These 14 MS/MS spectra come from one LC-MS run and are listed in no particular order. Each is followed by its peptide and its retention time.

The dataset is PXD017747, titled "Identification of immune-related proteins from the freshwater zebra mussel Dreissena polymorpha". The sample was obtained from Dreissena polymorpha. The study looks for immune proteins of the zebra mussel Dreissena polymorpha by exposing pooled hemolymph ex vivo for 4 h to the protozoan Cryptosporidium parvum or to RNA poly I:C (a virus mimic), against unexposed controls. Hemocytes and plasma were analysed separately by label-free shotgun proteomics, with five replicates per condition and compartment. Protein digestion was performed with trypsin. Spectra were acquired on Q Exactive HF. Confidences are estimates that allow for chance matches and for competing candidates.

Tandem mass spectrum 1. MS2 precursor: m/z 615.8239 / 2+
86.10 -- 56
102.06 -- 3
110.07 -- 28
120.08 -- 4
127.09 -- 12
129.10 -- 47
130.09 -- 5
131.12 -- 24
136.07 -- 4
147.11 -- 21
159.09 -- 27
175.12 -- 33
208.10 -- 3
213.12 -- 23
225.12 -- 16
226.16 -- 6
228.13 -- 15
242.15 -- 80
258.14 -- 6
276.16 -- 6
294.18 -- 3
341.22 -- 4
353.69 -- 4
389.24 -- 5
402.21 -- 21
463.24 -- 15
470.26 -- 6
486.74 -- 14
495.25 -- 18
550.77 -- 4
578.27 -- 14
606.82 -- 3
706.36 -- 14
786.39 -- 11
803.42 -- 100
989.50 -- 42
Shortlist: {"LQWPKDC(cam)KR": 0.99}
Assignments: 86.10 is immonium L/I, 159.09 is immonium W, 175.12 is y1, 225.12 is b2-17, 226.16 is int PK, 242.15 is b2, 353.69 is y5^2, 402.21 is y6^2, 463.24 is y3, 486.74 is y7-17^2, 495.25 is y7^2, 550.77 is y8-17^2, 578.27 is y4, 606.82 is precursor-18^2, 706.36 is y5, 786.39 is y6-17, 803.42 is y6, 989.50 is y7
Eluted at 22.4 min

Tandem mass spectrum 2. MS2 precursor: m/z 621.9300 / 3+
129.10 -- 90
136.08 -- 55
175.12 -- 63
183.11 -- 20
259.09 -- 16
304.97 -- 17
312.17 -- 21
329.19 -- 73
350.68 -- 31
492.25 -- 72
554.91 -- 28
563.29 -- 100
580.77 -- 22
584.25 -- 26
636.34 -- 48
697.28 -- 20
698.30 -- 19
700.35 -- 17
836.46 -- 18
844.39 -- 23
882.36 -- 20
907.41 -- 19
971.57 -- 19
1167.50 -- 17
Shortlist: {"DSHEEVYC(cam)GSHAYPGR": 0.99}
Assignments: 136.08 is immonium Y, 175.12 is y1, 259.09 is int EE, 312.17 is y3-17, 329.19 is y3, 350.68 is y6^2, 492.25 is y4, 563.29 is y5, 584.25 is y10^2, 697.28 is b6, 698.30 is y12^2, 700.35 is y6, 844.39 is y8, 1167.50 is y10
Eluted at 26.1 min

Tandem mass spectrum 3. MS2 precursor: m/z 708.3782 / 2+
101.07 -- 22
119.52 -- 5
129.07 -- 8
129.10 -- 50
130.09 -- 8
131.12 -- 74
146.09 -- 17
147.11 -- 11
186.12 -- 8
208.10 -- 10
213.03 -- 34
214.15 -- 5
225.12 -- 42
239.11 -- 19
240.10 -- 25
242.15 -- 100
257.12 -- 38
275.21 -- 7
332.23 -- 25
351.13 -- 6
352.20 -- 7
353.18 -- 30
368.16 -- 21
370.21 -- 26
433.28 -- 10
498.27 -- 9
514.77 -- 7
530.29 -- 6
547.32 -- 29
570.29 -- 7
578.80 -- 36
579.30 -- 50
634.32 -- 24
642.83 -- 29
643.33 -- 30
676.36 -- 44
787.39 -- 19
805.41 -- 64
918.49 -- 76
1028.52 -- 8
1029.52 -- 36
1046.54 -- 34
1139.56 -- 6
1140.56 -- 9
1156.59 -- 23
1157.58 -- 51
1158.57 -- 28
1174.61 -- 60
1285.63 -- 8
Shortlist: {"IQQQLEENTGKK": 0.99}
Assignments: 101.07 is immonium Q, 129.10 is y1-18, 130.09 is y1-17, 147.11 is y1, 186.12 is int GK, 214.15 is a2, 225.12 is b2-17, 242.15 is b2, 257.12 is int QQ, 275.21 is y2, 332.23 is y3, 352.20 is b3-18, 353.18 is b3-17, 370.21 is b3, 433.28 is y4, 498.27 is b4, 514.77 is y9-18^2, 530.29 is y5-17, 547.32 is y5, 578.80 is y10-18^2, 579.30 is y10-17^2, 642.83 is y11-18^2, 643.33 is y11-17^2, 676.36 is y6, 787.39 is y7-18, 805.41 is y7, 918.49 is y8, 1028.52 is y9-18, 1029.52 is y9-17, 1046.54 is y9, 1156.59 is y10-18, 1157.58 is y10-17, 1174.61 is y10, 1285.63 is y11-17
Eluted at 16.0 min

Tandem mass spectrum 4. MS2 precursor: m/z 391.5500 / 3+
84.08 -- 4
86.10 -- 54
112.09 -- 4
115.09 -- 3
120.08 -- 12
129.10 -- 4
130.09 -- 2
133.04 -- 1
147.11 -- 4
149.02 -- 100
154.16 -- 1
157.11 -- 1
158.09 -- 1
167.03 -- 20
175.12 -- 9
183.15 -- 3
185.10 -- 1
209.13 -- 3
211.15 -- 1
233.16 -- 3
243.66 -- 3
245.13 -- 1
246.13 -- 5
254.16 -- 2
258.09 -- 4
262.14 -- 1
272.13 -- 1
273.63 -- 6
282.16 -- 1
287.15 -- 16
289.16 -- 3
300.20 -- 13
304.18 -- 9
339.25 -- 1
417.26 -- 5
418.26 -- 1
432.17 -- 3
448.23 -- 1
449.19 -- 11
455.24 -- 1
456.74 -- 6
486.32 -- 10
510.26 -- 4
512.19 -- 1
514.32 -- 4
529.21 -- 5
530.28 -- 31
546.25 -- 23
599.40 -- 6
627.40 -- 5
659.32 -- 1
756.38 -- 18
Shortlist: {"IFRPLPC(cam)NR": 0.99}
Assignments: 86.10 is immonium L/I, 112.09 is immonium R-17, 120.08 is immonium F, 133.04 is immonium C(cam), 157.11 is y1-18, 158.09 is y1-17, 175.12 is y1, 183.15 is int PL-28, 209.13 is b3^2, 211.15 is int PL, 233.16 is a2, 254.16 is int RP, 258.09 is int PC(cam), 272.13 is y2-17, 273.63 is y4^2, 289.16 is y2, 304.18 is int FR, 417.26 is b3, 432.17 is y3-17, 448.23 is y7-17^2, 449.19 is y3, 456.74 is y7^2, 486.32 is a4, 514.32 is b4, 529.21 is y4-17, 530.28 is y8^2, 546.25 is y4, 599.40 is a5, 627.40 is b5, 659.32 is y5, 756.38 is y6
Eluted at 32.7 min

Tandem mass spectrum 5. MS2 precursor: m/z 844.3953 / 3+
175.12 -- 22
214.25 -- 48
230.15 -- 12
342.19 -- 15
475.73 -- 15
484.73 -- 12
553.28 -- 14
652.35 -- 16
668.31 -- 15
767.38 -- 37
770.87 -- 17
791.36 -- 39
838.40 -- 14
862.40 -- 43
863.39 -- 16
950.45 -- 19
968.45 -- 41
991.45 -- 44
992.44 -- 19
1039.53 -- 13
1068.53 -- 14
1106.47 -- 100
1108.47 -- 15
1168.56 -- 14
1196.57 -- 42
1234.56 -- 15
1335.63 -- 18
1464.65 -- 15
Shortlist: {"RANPNVDNSVETKDEAC(cam)AWQAR": 0.99}
Assignments: 175.12 is y1, 230.15 is int TK, 342.19 is b3, 475.73 is b9-18^2, 484.73 is b9^2, 553.28 is b5, 652.35 is b6, 668.31 is y11^2, 767.38 is b7, 770.87 is b14^2, 791.36 is y6, 838.40 is precursor-18^3, 862.40 is y7, 950.45 is b9-18, 968.45 is b9, 991.45 is y8, 1106.47 is y9, 1196.57 is b11, 1234.56 is y10, 1335.63 is y11, 1464.65 is y12
Eluted at 34.0 min

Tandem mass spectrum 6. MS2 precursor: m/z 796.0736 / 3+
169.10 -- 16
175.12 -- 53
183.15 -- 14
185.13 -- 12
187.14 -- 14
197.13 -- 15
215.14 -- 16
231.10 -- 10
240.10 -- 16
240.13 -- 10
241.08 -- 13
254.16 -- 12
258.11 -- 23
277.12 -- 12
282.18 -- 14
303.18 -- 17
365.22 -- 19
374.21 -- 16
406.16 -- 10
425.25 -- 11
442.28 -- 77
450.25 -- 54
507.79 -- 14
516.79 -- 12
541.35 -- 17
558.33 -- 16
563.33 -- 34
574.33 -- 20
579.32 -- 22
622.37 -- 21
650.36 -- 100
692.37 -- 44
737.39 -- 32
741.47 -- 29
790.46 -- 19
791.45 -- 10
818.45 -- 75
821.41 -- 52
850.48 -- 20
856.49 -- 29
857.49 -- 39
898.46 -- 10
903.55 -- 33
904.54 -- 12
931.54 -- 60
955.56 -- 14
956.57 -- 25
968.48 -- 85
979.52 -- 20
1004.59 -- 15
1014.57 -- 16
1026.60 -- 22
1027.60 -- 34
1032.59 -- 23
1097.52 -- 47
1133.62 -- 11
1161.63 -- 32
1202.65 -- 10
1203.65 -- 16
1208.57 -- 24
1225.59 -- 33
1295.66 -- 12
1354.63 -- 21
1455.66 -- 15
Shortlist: {"RPEPVAPALTEQEFEEIFQR": 0.99}
Assignments: 169.10 is int AP, 175.12 is y1, 185.13 is int AL, 187.14 is int LT-28, 197.13 is int PV, 215.14 is int LT, 231.10 is int TE, 240.10 is int EQ-18, 240.13 is int APA, 254.16 is b2, 258.11 is int EQ, 277.12 is int EF, 282.18 is int PAL, 303.18 is y2, 365.22 is int PVAP, 374.21 is b7^2, 406.16 is int EFE, 450.25 is y3, 507.79 is b10-18^2, 516.79 is b10^2, 563.33 is y4, 579.32 is b5, 622.37 is a6, 650.36 is b6, 692.37 is y5, 790.46 is a8, 818.45 is b8, 821.41 is y6, 903.55 is a9, 931.54 is b9, 968.48 is y7, 1004.59 is a10, 1014.57 is b10-18, 1032.59 is b10, 1097.52 is y8, 1161.63 is b11, 1208.57 is y9-17, 1225.59 is y9, 1354.63 is y10, 1455.66 is y11
Eluted at 77.3 min

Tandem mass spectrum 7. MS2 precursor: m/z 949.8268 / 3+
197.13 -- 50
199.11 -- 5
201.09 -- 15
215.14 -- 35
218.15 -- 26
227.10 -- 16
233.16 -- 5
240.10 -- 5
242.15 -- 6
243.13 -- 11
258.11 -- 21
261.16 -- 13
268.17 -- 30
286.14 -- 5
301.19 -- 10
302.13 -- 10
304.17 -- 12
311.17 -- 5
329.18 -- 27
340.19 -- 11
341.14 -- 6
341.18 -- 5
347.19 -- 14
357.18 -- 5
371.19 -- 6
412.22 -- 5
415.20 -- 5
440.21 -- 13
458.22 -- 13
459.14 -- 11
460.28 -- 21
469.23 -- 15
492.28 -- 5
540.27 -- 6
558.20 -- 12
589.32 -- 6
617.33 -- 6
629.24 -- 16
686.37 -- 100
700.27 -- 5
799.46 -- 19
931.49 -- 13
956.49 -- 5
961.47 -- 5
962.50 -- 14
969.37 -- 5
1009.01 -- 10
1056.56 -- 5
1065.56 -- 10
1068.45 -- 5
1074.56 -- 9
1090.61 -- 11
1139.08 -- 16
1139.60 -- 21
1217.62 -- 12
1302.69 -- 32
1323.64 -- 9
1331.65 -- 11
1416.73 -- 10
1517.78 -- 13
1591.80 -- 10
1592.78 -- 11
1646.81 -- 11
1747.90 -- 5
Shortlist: {"ITAEGVFLEQLETNPDKYLPEIEAK": 0.99}
Assignments: 197.13 is b2-18, 199.11 is int PE-28, 201.09 is int AE, 215.14 is b2, 218.15 is y2, 227.10 is int PE, 233.16 is int FL-28, 240.10 is int EQ-18, 242.15 is int QL, 243.13 is int LE, 258.11 is int EQ, 261.16 is int FL, 268.17 is b3-18, 286.14 is int EGV, 302.13 is int TAE, 304.17 is int GVF, 329.18 is y3-18, 340.19 is int LPE, 341.18 is int PDK, 347.19 is y3, 357.18 is int AEGV, 371.19 is int LEQ, 458.22 is int LETN, 460.28 is y4, 469.23 is int PEIE, 540.27 is int PEIEA, 589.32 is y5, 617.33 is int PDKYL, 686.37 is y6, 799.46 is y7, 1009.01 is y17^2, 1056.56 is y18-18^2, 1065.56 is y18^2, 1090.61 is y9, 1139.08 is y19^2, 1302.69 is y11, 1416.73 is y12, 1517.78 is y13, 1646.81 is y14
Eluted at 81.2 min

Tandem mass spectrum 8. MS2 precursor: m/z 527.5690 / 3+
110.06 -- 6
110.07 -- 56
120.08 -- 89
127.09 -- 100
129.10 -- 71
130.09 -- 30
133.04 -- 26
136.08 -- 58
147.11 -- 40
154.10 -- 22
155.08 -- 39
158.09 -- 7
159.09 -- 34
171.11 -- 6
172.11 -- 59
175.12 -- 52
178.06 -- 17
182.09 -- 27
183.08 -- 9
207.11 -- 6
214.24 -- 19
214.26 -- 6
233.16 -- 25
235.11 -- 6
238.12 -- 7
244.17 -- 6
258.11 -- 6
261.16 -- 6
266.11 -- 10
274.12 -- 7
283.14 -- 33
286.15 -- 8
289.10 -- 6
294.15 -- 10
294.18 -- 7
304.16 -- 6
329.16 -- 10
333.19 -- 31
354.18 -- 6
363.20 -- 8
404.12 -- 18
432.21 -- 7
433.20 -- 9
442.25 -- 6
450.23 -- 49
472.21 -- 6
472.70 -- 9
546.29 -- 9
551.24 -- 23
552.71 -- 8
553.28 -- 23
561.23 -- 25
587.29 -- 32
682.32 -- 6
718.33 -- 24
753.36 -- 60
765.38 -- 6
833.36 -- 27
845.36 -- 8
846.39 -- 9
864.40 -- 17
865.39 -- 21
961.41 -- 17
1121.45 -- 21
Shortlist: {"QAFIC(cam)QDMHSTSR": 0.99}
Assignments: 110.07 is immonium H, 120.08 is immonium F, 133.04 is immonium C(cam), 158.09 is y1-17, 172.11 is a2, 175.12 is y1, 182.09 is b2-18, 183.08 is b2-17, 233.16 is int FI-28, 261.16 is int FI, 274.12 is int IC(cam), 289.10 is int C(cam)Q, 294.15 is y5^2, 329.16 is b3-18, 363.20 is y3, 404.12 is int C(cam)QD, 433.20 is y4-17, 442.25 is b4-18, 450.23 is y4, 472.21 is y8-18^2, 472.70 is y8-17^2, 552.71 is y9-17^2, 561.23 is y9^2, 587.29 is y5, 718.33 is y6, 833.36 is y7, 845.36 is b7-18, 961.41 is y8, 1121.45 is y9
Eluted at 32.5 min

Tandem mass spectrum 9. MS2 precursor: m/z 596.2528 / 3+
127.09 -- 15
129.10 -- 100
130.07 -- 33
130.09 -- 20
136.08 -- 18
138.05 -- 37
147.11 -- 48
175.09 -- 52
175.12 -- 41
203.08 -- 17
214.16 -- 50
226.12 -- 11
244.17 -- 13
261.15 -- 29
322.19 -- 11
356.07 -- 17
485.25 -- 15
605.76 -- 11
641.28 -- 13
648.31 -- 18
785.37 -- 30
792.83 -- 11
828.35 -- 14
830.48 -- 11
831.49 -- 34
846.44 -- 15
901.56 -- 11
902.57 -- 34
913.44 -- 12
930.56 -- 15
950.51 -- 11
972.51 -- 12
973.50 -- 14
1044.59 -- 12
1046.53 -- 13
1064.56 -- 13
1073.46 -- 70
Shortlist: {"MASTDAHC(cam)QHYYFR": 0.99}
Assignments: 136.08 is immonium Y, 175.09 is a2, 175.12 is y1, 203.08 is b2, 322.19 is y2, 485.25 is y3, 605.76 is y8^2, 641.28 is y9^2, 648.31 is y4, 785.37 is y5, 792.83 is y12^2, 828.35 is y13^2, 913.44 is y6, 1073.46 is y7
Eluted at 28.6 min

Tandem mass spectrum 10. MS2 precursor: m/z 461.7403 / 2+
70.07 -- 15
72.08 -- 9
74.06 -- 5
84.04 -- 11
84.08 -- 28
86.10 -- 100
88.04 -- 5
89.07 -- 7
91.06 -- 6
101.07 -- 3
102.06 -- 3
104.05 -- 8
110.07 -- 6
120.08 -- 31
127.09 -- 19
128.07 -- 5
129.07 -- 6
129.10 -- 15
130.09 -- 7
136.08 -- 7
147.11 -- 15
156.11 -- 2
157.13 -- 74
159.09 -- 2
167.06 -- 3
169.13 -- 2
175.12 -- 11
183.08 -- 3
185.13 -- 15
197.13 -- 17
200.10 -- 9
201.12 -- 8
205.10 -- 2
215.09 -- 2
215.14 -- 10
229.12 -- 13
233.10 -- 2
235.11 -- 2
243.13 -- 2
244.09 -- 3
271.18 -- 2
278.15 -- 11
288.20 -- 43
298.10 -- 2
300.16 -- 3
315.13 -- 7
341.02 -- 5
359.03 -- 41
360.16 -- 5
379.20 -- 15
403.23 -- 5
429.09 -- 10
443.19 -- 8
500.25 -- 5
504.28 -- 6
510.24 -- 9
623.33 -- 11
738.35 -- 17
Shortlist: {"ALDLMTMK": 0.99}
Assignments: 74.06 is immonium T, 84.08 is immonium K-17, 86.10 is immonium L/I, 88.04 is immonium D, 104.05 is immonium M, 129.10 is y1-18, 130.09 is y1-17, 147.11 is y1, 157.13 is a2, 185.13 is b2, 201.12 is int LD-28, 205.10 is int MT-28, 215.09 is int MT-18, 229.12 is int LD, 233.10 is int MT, 278.15 is y2, 300.16 is b3, 360.16 is int DLM, 379.20 is y3, 510.24 is y4, 623.33 is y5, 738.35 is y6
Eluted at 57.8 min

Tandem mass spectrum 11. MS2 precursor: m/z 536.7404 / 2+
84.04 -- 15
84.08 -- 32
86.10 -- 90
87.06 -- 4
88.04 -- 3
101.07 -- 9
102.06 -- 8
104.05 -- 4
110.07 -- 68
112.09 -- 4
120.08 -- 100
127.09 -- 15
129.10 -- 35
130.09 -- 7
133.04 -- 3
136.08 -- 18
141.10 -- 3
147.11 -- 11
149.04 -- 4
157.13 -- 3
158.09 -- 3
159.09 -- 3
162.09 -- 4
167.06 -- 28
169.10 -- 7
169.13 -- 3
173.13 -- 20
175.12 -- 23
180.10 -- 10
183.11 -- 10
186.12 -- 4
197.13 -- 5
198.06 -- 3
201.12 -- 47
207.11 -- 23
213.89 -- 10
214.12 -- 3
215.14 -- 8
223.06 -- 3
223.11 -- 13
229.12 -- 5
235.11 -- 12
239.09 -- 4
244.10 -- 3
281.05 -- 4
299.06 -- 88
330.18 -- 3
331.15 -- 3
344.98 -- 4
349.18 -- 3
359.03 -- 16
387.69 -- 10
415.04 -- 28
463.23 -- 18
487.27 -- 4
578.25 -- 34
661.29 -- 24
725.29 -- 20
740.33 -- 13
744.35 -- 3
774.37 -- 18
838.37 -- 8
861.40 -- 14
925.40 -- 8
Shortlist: {"FSLM(ox)DNSSR": 0.99}
Assignments: 86.10 is immonium L/I, 87.06 is immonium N, 88.04 is immonium D, 104.05 is immonium M, 112.09 is immonium R-17, 120.08 is immonium F, 158.09 is y1-17, 175.12 is y1, 207.11 is a2, 235.11 is b2, 330.18 is b3-18, 349.18 is y3, 463.23 is y4, 578.25 is y5, 661.29 is y6-64, 725.29 is y6, 774.37 is y7-64, 838.37 is y7, 861.40 is y8-64, 925.40 is y8
Eluted at 34.6 min

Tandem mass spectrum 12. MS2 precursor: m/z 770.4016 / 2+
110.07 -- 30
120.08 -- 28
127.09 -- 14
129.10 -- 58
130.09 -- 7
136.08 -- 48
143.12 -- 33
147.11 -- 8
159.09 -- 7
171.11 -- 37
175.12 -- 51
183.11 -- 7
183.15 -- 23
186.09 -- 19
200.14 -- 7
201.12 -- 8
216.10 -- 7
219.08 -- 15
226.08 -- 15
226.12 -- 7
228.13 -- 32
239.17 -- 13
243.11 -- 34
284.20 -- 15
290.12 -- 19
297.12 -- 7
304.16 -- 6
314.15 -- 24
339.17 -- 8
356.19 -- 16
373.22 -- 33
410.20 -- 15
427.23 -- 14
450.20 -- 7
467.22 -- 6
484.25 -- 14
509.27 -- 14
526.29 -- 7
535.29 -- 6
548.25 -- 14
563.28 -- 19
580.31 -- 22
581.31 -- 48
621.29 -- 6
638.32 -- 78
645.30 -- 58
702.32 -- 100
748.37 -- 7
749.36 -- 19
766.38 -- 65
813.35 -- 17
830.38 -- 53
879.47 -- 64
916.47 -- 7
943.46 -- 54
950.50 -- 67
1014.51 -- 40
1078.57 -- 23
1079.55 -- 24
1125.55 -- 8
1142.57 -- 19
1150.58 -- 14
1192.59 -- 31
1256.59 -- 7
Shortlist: {"GLLNQALQGPPM(ox)ER": 0.99}
Assignments: 143.12 is a2, 171.11 is b2, 175.12 is y1, 284.20 is b3, 304.16 is y2, 314.15 is int NQA, 356.19 is int LNQ, 427.23 is int LNQA, 484.25 is y4-64, 509.27 is b5-17, 526.29 is b5, 548.25 is y4, 580.31 is b6-17, 581.31 is y5-64, 638.32 is y6-64, 645.30 is y5, 702.32 is y6, 766.38 is y7-64, 813.35 is y7-17, 830.38 is y7, 879.47 is y8-64, 943.46 is y8, 950.50 is y9-64, 1014.51 is y9, 1078.57 is y10-64, 1142.57 is y10, 1256.59 is y11
Eluted at 57.1 min

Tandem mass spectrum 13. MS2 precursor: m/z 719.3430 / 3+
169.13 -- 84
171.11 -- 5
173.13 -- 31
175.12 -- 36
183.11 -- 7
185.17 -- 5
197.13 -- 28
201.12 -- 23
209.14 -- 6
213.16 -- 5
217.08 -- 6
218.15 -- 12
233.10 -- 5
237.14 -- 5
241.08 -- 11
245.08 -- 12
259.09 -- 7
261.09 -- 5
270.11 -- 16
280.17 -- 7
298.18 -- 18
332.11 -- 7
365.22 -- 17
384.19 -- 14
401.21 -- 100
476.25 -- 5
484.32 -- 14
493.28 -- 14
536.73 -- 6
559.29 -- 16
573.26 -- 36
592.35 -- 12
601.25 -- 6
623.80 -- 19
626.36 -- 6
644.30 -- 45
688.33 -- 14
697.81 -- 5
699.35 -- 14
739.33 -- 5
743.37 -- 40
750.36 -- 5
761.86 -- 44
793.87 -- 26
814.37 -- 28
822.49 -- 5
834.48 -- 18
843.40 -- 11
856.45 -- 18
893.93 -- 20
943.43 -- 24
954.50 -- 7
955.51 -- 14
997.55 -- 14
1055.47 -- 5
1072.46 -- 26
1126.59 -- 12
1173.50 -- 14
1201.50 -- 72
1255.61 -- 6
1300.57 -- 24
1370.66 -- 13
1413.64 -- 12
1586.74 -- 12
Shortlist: {"RLENADDEEEVLVAGDPER": 0.99}
Assignments: 171.11 is int VA, 175.12 is y1, 185.17 is int VL-28, 213.16 is int VL, 217.08 is int DE-28, 241.08 is int EE-18, 245.08 is int DE, 259.09 is int EE, 384.19 is y3-17, 401.21 is y3, 536.73 is b9^2, 573.26 is y5, 601.25 is b10^2, 644.30 is y6, 699.35 is b6, 743.37 is y7, 814.37 is b7, 856.45 is y8, 943.43 is b8, 955.51 is y9, 1072.46 is b9, 1173.50 is a10, 1201.50 is b10, 1300.57 is b11, 1413.64 is b12
Probable co-eluting peptide: GDPVTVSEDEEYNKVQFAK, charge 3, m/z 719.01; its peaks: 218.15 is y2, 270.11 is b3, 365.22 is y3, 493.28 is y4, 592.35 is y5, 834.48 is y7, 997.55 is y8, 1126.59 is y9, 1370.66 is y11, 1586.74 is y13
Eluted at 49.1 min

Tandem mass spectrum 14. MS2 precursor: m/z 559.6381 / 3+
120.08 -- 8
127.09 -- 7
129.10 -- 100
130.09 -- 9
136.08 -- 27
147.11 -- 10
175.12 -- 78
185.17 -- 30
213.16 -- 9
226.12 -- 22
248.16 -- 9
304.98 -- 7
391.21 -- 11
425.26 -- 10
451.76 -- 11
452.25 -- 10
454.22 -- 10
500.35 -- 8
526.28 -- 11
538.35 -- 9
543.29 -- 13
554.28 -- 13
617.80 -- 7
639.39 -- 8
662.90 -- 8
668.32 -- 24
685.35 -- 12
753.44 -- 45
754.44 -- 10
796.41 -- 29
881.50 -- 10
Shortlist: {"RAYYNKQNTLHLR": 0.99}
Assignments: 136.08 is immonium Y, 175.12 is y1, 391.21 is b3, 425.26 is y3, 454.22 is b7-17^2, 526.28 is a4, 538.35 is y4, 554.28 is b4, 639.39 is y5, 668.32 is b5, 753.44 is y6, 796.41 is b6, 881.50 is y7
Eluted at 21.8 min